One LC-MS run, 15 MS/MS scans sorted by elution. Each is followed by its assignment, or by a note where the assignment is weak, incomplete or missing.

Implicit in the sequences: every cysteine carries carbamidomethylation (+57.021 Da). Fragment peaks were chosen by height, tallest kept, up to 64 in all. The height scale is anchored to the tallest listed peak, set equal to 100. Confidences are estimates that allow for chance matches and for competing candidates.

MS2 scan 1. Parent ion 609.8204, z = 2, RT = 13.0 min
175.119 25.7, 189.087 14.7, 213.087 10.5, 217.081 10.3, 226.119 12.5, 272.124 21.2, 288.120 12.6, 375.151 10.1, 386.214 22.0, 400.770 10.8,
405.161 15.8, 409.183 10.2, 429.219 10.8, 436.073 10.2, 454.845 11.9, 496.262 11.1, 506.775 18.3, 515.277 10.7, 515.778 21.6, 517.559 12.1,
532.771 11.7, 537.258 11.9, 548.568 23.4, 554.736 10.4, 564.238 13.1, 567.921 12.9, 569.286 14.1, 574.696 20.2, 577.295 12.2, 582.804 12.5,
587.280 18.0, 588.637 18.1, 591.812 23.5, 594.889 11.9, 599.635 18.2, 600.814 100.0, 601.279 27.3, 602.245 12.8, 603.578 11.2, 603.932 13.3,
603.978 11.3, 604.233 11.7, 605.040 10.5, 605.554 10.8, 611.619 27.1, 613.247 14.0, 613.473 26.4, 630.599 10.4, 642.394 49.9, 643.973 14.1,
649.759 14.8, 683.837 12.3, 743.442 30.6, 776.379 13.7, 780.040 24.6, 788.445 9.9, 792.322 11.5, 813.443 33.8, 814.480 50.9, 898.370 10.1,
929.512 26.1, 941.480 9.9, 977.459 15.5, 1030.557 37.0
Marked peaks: 175.12 [y1], 189.09 [b2], 272.12 [b3-H2O], 288.12 [internal TDA], 405.16 [b4], 506.78 [y9-H2O++], 515.78 [y9++], 600.81 [parent-H2O++], 642.39 [y5], 743.44 [y6], 814.48 [y7], 929.51 [y8], 1030.56 [y9]
Sequences that fit:
  STTDATPELKR	almost certain
Formula: C50H87N15O20
Bond coverage: 6 of 10
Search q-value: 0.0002
From protein: Uncharacterized protein (TGME49_255300, S8F6K4)
Order not shown by the fragments: S1-T2, P7-K10

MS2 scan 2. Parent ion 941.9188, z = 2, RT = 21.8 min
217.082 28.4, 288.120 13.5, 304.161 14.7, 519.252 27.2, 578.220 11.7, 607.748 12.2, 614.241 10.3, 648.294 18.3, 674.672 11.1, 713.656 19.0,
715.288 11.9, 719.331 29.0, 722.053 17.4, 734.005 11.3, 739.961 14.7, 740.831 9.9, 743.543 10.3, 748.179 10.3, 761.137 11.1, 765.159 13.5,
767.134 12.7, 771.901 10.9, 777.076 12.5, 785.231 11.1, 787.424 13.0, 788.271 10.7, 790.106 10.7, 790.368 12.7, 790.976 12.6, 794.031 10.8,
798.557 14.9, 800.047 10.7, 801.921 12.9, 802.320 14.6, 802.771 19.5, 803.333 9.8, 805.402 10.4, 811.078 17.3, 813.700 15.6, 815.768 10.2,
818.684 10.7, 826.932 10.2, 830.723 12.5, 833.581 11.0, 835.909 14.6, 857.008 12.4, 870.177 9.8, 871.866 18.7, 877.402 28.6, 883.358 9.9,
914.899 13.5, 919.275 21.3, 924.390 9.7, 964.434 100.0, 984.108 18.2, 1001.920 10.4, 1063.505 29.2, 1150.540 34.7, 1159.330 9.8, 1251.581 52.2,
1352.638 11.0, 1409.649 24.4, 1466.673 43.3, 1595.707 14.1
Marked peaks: 217.08 [b2], 288.12 [b3], 304.16 [y2], 519.25 [y4], 614.24 [b7-H2O], 648.29 [y5], 715.29 [b8-H2O], 719.33 [y6], 790.37 [y7], 802.32 [b9-H2O], 877.40 [y8], 964.43 [y9], 1063.51 [y10], 1150.54 [y11], 1251.58 [y12], 1352.64 [y13], 1409.65 [y14], 1466.67 [y15], 1595.71 [y16]
Sequences that fit:
  TDAEGGTTSVSSAAEQSER	almost certain
Formula: C72H119N23O36
Bond coverage: 15 of 18
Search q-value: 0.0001
From protein: PLU-1 family protein (TGME49_253750, S8F7G4)
Order not shown by the fragments: T1-D2, Q16-S17, E18-R19

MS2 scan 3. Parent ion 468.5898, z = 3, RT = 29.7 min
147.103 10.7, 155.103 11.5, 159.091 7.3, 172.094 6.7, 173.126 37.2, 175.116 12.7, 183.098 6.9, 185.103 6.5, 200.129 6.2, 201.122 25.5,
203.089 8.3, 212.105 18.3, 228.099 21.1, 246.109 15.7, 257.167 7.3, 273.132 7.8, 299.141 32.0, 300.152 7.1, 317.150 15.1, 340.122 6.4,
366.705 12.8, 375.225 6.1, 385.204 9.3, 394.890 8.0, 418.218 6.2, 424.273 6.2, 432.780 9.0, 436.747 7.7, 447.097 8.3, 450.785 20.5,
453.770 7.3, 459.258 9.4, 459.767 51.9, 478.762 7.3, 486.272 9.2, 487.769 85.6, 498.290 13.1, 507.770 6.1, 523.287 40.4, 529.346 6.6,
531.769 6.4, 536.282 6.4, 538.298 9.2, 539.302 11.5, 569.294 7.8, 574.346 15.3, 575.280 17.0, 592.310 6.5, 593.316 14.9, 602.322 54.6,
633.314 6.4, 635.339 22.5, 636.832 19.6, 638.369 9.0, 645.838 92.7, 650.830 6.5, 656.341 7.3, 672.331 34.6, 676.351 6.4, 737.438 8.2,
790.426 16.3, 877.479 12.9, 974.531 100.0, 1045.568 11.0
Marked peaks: 159.09 [imm W], 173.13 [a2], 201.12 [b2], 228.10 [internal SGT-H2O], 246.11 [internal SGT], 478.76 [y8-H2O++], 487.77 [y8++], 523.29 [y9++], 593.32 [y11-H2O++], 602.32 [y11++], 636.83 [y12-H2O++], 645.84 [y12++], 877.48 [y7], 974.53 [y8], 1045.57 [y9]
Sequences that fit:
  LSGTAPSSEWLKK	highly likely
Formula: C63H102N16O20
Bond coverage: 5 of 12
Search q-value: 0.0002
From protein: Uncharacterized protein (TGME49_203120, S8GE87)
Order not shown by the fragments: G3-T4, S7-K13

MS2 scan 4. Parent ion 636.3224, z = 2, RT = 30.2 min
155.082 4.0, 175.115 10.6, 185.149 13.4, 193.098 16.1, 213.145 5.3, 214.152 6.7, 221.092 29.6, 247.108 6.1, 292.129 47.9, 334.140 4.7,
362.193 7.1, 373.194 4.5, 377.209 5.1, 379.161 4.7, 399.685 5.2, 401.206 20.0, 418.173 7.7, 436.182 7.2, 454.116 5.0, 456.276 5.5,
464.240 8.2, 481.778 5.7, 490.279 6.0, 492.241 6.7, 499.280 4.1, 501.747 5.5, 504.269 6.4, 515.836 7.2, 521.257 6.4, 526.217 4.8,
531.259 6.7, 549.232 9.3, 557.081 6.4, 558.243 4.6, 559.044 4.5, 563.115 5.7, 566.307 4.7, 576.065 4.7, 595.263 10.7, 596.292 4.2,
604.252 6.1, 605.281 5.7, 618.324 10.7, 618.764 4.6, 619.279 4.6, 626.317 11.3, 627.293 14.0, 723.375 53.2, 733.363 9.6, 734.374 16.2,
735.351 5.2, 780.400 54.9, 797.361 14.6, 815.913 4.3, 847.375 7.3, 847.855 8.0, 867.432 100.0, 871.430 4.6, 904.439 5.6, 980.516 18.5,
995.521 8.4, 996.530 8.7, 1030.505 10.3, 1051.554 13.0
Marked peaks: 155.08 [internal GP], 193.10 [a2], 221.09 [b2], 292.13 [b3], 362.19 [y6++], 492.24 [b5], 531.26 [b6-H2O], 723.38 [y6], 780.40 [y7], 867.43 [y8], 871.43 [b9], 980.52 [y9], 1051.55 [y10]
Sequences that fit:
  GYALSGPPQPER	almost certain
Formula: C56H86N16O18
Bond coverage: 6 of 11
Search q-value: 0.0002
From protein: GYF domain-containing protein (TGME49_315700, A0A125YLC1)
Order not shown by the fragments: G1-Y2, P7-Q9, P10-R12

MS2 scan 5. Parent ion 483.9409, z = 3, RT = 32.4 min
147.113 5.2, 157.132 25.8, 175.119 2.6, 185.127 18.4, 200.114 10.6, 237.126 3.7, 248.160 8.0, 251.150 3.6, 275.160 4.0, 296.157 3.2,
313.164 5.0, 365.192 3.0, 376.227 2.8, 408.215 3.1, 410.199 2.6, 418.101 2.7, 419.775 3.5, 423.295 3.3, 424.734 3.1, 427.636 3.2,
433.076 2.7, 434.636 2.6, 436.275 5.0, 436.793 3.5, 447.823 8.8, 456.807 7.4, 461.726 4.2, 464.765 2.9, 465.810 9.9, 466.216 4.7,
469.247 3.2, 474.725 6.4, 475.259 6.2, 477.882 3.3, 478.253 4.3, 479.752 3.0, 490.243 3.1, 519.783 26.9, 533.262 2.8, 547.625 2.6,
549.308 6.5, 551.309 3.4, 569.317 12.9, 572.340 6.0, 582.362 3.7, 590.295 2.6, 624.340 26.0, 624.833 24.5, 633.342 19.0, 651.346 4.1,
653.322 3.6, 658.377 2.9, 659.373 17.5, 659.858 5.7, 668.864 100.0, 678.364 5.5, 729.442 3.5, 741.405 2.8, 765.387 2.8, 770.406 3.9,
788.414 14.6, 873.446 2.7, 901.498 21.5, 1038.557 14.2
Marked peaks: 147.11 [y1], 157.13 [a2], 185.13 [b2], 248.16 [y2], 251.15 [internal HL], 275.16 [b5++], 296.16 [b3-NH3], 365.19 [internal QVH], 479.75 [b9-NH3++], 519.78 [y9++], 549.31 [b5], 569.32 [y10++], 572.34 [y5], 624.34 [y11-H2O++], 624.83 [y11-NH3++], 633.34 [y11++], 659.37 [y6], 659.86 [y12-H2O++], 668.86 [y12++], 770.41 [y7-H2O], 788.41 [y7], 901.50 [y8], 1038.56 [y9]
Sequences that fit:
  LAQVHLESPVQTK	almost certain
Formula: C64H108N18O20
Bond coverage: 10 of 12
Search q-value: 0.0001
From protein: Uncharacterized protein (TGME49_220520, S8F5N7)
Order not shown by the fragments: P9-Q11

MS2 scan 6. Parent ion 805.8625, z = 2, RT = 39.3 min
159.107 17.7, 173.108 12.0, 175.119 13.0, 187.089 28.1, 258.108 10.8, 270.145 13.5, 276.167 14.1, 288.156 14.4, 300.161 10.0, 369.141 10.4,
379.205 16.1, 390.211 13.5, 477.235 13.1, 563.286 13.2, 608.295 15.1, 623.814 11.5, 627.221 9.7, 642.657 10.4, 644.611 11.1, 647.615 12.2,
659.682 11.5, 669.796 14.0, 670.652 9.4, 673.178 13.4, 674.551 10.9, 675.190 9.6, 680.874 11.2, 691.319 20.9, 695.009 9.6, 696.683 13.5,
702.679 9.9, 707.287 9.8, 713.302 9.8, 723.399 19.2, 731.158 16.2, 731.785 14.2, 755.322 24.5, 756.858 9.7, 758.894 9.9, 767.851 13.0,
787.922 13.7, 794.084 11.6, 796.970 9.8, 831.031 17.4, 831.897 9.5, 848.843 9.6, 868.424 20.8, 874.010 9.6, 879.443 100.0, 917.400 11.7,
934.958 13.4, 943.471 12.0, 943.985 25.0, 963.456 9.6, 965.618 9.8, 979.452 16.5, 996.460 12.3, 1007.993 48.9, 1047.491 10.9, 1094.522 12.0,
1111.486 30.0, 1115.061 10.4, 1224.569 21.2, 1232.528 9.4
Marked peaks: 175.12 [y1], 258.11 [b3], 369.14 [b4-H2O], 390.21 [y3], 691.32 [y6-CH4SO], 755.32 [y6], 996.46 [y8], 1047.49 [y9-CH4SO], 1111.49 [y9], 1224.57 [y10]
Sequences that fit:
  EAGELDQLM(ox)MSSQR	about even
  EAGELDQLMM(ox)SSQR	about even
Localization is not certain.
From protein: AP2 domain transcription factor AP2X-7 (AP2X7, S8GDK2)

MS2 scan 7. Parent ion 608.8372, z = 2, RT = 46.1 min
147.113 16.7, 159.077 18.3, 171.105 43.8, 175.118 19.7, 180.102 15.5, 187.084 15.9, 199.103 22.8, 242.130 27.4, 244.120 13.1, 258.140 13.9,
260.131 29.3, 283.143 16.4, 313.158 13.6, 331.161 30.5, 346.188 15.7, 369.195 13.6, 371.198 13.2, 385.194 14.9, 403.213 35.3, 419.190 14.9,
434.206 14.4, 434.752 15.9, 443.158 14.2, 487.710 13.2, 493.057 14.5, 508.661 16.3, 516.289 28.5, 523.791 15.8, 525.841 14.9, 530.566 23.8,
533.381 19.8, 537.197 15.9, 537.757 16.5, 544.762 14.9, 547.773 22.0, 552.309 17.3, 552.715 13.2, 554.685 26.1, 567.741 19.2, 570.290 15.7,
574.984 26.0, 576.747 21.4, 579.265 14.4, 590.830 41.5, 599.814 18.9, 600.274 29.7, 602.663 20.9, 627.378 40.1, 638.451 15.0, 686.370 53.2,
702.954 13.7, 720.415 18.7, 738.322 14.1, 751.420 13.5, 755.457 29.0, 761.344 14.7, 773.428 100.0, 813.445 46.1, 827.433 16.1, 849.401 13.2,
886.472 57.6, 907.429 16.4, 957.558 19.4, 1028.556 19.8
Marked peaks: 175.12 [y1], 331.16 [b4], 346.19 [y4], 434.75 [y10-H2O++], 516.29 [y6], 570.29 [b7-H2O], 773.43 [y9], 957.56 [y11]
Sequences that fit:
  TSAALSGLLGGGGR	highly likely
Formula: C50H89N17O18
Bond coverage: 6 of 13
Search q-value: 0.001
From protein: Autophagy-related cysteine peptidase atg4, putative (TGME49_206450, S8F2H1)
Order not shown by the fragments: T1-A3, S6-L8, L9-G10

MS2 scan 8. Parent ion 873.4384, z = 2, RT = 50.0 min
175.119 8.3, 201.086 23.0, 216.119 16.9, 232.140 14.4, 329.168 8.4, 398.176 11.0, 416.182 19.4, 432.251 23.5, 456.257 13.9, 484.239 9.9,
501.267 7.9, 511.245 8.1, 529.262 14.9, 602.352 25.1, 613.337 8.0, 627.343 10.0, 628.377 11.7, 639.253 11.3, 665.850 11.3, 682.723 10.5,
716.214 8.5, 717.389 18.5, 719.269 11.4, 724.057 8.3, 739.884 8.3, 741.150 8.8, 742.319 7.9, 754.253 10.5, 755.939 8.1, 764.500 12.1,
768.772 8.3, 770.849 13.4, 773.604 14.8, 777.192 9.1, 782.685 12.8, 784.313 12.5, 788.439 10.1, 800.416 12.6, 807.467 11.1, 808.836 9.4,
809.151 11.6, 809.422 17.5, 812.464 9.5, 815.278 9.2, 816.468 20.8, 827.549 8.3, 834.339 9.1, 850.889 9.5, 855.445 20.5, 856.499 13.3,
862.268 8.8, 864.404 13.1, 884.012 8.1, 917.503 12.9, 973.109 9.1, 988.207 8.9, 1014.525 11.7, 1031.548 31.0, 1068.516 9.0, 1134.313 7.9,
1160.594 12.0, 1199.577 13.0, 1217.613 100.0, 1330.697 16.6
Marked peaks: 175.12 [y1], 201.09 [b2], 232.14 [y2], 416.18 [b4], 432.25 [y4], 501.27 [a5], 511.25 [b5-H2O], 529.26 [b5], 665.85 [y13++], 717.39 [y7], 816.47 [y8], 917.50 [y9], 1014.53 [y10-NH3], 1031.55 [y10], 1160.59 [y11], 1217.61 [y12], 1330.70 [y13]
Sequences that fit:
  AETNIGENTVDGLSLGR	almost certain
Formula: C71H120N22O29
Bond coverage: 11 of 16
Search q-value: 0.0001
From protein: TBC domain-containing protein (TGME49_275350, S8EZ90)
Order not shown by the fragments: A1-E2, T3-N4, D11-L13, S14-L15

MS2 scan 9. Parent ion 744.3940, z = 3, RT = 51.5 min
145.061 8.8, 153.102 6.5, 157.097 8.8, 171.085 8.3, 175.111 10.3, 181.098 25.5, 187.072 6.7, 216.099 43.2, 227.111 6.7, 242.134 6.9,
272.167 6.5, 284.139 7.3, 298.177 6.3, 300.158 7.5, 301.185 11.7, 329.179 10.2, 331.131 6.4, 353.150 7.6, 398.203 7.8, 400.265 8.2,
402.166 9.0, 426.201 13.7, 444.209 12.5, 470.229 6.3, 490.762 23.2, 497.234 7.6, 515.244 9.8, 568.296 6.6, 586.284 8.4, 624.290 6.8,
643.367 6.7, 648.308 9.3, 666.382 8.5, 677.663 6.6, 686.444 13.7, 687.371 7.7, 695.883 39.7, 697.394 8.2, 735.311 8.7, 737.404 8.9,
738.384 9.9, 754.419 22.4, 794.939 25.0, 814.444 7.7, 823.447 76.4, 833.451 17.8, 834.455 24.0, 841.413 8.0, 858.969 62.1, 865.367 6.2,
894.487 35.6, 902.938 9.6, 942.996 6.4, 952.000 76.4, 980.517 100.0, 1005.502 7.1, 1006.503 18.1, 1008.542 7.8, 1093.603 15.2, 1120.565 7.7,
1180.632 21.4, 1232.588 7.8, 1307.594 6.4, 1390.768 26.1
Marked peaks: 145.06 [b2], 187.07 [internal DA], 216.10 [b3], 298.18 [internal PLS], 300.16 [internal ALD], 301.19 [a4], 329.18 [b4], 400.27 [y3], 426.20 [b5-H2O], 444.21 [b5], 490.76 [y9++], 497.23 [b6-H2O], 515.24 [b6], 586.28 [b7], 687.37 [y13-NH3++], 695.88 [y13++], 697.39 [y6], 738.38 [parent-H2O+++], 754.42 [y7], 794.94 [y15++], 814.44 [y16-H2O++], 823.45 [y16++], 841.41 [b10], 858.97 [y17++], 894.49 [y18++], 943.00 [y19-H2O++], 952.00 [y19++], 980.52 [y9], 1008.54 [y20++], 1093.60 [y10], 1120.57 [b13-H2O], 1180.63 [y11], 1390.77 [y13]
Sequences that fit:
  SGALDAAGPTPLSLPEGPEAPKR	almost certain
Formula: C97H159N27O33
Bond coverage: 14 of 22
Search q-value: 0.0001
From protein: Uncharacterized protein (TGME49_209500, S8GKG9)
Order not shown by the fragments: S1-G2, P9-T10, P11-L12, P15-E16, P18-A20, P21-R23

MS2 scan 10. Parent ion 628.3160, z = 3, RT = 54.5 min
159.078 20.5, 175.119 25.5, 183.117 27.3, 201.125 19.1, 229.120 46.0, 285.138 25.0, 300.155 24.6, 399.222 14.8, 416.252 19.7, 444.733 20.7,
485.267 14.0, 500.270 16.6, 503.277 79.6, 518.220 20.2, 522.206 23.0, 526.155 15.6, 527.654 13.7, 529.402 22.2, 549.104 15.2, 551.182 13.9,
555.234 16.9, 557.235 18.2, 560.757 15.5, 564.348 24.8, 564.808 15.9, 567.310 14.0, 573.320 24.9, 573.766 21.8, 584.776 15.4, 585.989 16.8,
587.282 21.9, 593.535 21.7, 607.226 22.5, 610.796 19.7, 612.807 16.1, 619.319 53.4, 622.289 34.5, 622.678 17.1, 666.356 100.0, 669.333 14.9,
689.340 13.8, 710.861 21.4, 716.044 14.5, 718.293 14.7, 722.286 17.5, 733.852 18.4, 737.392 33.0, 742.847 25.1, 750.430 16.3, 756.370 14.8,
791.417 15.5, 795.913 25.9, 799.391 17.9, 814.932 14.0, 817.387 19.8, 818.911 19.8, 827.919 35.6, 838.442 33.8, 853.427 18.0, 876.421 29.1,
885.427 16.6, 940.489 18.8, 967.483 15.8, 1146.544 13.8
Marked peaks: 175.12 [y1], 201.13 [a2], 229.12 [b2], 300.16 [b3], 399.22 [b4], 666.36 [y6], 733.85 [y13-H2O++], 737.39 [y7], 795.91 [y15-CH4SO++], 817.39 [b7], 818.91 [y15-H2O++], 827.92 [y15++], 838.44 [y8], 853.43 [y16-CH4SO++], 876.42 [y16-H2O++], 885.43 [y16++], 967.48 [y9], 1146.54 [b10]
Sequences that fit:
  LDAVM(ox)RDVETAYSAVAR	almost certain
Formula: C79H131N23O28S
Bond coverage: 10 of 16
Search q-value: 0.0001
From protein: AP2 domain transcription factor AP2XI-2 (AP2XI2, A0A125YJB8)
Order not shown by the fragments: M5-D7, Y12-A16

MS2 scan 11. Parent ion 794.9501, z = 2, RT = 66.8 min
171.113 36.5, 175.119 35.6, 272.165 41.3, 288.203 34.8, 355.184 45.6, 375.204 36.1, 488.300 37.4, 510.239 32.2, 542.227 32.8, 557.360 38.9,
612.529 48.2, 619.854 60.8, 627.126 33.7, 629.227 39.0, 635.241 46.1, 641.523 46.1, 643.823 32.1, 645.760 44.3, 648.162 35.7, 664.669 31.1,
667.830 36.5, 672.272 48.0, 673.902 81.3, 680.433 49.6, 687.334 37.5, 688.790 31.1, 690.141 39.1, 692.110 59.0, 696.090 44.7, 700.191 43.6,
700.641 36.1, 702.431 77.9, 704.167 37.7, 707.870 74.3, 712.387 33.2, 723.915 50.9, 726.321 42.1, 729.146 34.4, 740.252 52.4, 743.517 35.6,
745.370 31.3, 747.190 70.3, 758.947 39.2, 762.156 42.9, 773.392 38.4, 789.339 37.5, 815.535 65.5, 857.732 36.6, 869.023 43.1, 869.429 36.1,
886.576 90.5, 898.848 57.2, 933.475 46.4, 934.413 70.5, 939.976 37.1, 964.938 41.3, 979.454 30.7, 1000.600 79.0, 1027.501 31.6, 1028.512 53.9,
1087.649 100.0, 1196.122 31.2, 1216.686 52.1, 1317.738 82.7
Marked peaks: 171.11 [b2], 175.12 [y1], 288.20 [y2], 815.54 [y7], 869.43 [b9-H2O], 886.58 [y8], 1087.65 [y10], 1216.69 [y11], 1317.74 [y12]
Sequences that fit:
  VATTESNALTLLSLR	almost certain
Formula: C68H121N19O24
Bond coverage: 8 of 14
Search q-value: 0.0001
From protein: Uncharacterized protein (TGME49_218830, S8EN26)
Order not shown by the fragments: V1-A2, S6-N7, L9-S13

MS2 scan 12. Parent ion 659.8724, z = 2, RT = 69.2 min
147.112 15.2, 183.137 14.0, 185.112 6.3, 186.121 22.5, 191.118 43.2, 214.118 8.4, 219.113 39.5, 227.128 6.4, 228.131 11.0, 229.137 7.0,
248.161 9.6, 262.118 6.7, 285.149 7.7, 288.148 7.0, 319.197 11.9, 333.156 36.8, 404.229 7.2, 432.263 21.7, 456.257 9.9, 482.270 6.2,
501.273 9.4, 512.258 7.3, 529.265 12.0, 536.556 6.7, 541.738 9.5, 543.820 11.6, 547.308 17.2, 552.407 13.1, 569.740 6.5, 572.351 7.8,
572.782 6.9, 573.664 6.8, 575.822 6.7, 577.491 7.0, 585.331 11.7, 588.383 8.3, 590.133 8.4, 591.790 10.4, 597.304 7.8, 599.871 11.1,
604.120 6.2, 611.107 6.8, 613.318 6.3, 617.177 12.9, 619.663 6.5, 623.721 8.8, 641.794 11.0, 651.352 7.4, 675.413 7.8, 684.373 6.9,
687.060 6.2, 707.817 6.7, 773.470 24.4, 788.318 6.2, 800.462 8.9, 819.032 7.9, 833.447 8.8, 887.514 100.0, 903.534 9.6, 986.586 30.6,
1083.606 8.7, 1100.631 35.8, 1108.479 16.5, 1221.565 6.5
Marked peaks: 147.11 [y1], 191.12 [a2], 214.12 [internal NV], 219.11 [b2], 248.16 [y2], 262.12 [internal FN], 319.20 [y3], 333.16 [b3], 547.31 [y5], 651.35 [parent-NH3++], 773.47 [y7], 887.51 [y8], 986.59 [y9], 1083.61 [y10-NH3], 1100.63 [y10]
Sequences that fit:
  AFNVNLIDLATK	almost certain
Formula: C60H99N15O18
Bond coverage: 8 of 11
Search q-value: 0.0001
From protein: Carbamoylphosphate synthetase (TGME49_215260, S8EZC1)
Order not shown by the fragments: A1-F2, D8-L9

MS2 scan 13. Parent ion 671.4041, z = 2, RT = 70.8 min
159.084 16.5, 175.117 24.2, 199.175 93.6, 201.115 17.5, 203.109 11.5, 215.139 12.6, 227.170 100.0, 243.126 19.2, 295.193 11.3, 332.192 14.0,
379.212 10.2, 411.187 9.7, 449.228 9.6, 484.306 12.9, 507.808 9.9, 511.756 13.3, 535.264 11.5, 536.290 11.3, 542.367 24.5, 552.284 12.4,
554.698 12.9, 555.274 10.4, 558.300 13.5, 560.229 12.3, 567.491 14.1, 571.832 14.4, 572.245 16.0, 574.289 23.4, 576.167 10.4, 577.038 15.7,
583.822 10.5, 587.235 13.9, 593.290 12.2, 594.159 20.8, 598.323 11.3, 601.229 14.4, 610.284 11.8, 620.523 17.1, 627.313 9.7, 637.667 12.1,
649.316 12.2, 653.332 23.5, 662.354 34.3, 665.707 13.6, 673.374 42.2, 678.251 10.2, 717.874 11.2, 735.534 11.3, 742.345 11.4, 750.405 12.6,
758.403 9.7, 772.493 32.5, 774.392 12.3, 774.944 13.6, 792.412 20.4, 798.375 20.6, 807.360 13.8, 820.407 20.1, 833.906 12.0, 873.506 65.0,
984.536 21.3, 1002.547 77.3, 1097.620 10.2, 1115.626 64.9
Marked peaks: 332.19 [y3], 873.51 [y8], 984.54 [y9-H2O], 1002.55 [y9], 1097.62 [y10-H2O], 1115.63 [y10]
Sequences that fit:
  LLIETVVEIANK	highly likely
Formula: C61H108N14O19
Bond coverage: 4 of 11
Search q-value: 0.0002
From protein: U2 small nuclear ribonucleoprotein family protein, putative (TGME49_205010, S8F8W2)
Order not shown by the fragments: T5-I9, A10-K12

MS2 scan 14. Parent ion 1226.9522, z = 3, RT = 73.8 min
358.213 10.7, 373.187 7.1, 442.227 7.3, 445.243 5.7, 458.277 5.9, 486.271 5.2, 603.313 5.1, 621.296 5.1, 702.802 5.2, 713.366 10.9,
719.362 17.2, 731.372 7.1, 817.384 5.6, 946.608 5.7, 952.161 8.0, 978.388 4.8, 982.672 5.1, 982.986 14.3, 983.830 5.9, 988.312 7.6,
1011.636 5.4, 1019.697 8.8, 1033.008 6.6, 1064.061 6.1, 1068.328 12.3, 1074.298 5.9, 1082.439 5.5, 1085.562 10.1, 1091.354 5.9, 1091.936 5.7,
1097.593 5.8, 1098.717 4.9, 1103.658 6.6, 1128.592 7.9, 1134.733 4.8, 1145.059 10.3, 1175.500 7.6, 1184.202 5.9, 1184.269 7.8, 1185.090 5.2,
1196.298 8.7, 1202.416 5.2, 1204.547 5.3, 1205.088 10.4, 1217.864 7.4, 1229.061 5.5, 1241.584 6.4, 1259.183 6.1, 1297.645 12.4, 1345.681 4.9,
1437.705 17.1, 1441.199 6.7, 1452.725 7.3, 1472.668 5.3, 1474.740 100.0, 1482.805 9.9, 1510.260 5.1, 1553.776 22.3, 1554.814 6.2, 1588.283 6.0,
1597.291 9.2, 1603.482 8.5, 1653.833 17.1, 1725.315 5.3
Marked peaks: 358.21 [internal PFI], 373.19 [b4], 445.24 [internal PFIS], 458.28 [a5], 486.27 [b5], 603.31 [internal PFISSA], 621.30 [y11++], 713.37 [b8-H2O], 719.36 [y13++], 731.37 [b8], 982.99 [y18++], 1085.56 [b12], 1184.27 [y35+++], 1185.09 [y22++], 1205.09 [y23-NH3++], 1241.58 [y11], 1297.65 [y25++], 1345.68 [y26-NH3++], 1437.71 [y13], 1474.74 [y29++], 1510.26 [y30++], 1553.78 [y31++], 1588.28 [y32-H2O++], 1597.29 [y32++], 1653.83 [y33++]
Sequences that fit:
  GAPFISSAPGSLPAGASFVTPESLPVSPQQSVHDTSR	highly likely
Formula: C162H252N44O54
Bond coverage: 11 of 36
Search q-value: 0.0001
From protein: 2-oxoglutarate dehydrogenase, mitochondrial (TGME49_244200, S8F732)
Order not shown by the fragments: G1-A2, P3-F4, P9-L12, P13-G15, A16-V19, T20-L24, P25-V26, S27-R37

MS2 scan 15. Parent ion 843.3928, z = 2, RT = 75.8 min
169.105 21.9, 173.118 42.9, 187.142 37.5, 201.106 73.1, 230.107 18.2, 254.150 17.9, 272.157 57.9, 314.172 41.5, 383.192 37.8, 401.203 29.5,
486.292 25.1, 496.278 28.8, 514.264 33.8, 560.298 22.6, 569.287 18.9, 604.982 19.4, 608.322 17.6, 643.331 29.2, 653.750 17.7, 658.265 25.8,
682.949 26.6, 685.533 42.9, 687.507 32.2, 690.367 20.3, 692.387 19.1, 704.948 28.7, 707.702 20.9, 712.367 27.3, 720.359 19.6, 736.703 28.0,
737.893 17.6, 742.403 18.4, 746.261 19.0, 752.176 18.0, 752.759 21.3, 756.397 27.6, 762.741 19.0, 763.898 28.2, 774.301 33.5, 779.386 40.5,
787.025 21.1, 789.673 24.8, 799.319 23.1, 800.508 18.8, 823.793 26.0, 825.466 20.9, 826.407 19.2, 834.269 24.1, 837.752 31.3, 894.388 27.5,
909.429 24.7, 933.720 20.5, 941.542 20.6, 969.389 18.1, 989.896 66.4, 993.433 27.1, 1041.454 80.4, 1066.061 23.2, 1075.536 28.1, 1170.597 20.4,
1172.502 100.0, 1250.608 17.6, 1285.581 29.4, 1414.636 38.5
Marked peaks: 254.15 [b3-H2O], 272.16 [b3], 314.17 [internal LAE], 383.19 [b4-H2O], 401.20 [b4], 496.28 [b5-H2O], 894.39 [y8], 1041.45 [y9], 1172.50 [y10], 1285.58 [y11], 1414.64 [y12]
Sequences that fit:
  SLAELMFDSEDAMVK	highly likely
Formula: C72H116N16O26S2
Bond coverage: 5 of 14
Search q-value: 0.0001
From protein: ClpB, putative (TGME49_275690, S8FDW1)
Order not shown by the fragments: S1-A3, D8-K15

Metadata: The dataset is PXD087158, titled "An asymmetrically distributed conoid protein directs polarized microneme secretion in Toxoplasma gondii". Sample organism: Toxoplasma gondii ME49. Biotinylated proteins enriched on streptavidin magnetic beads, separated by SDS-PAGE, in-gel reduced, alkylated and trypsin-digested; peptides analysed by LC-MS/MS on Orbitrap Astral and Orbitrap Eclipse. Sample conditions: extract: streptavidin enrichment of biotinylated proteins, in-gel tryptic digest. The proteins underwent trypsin digestion.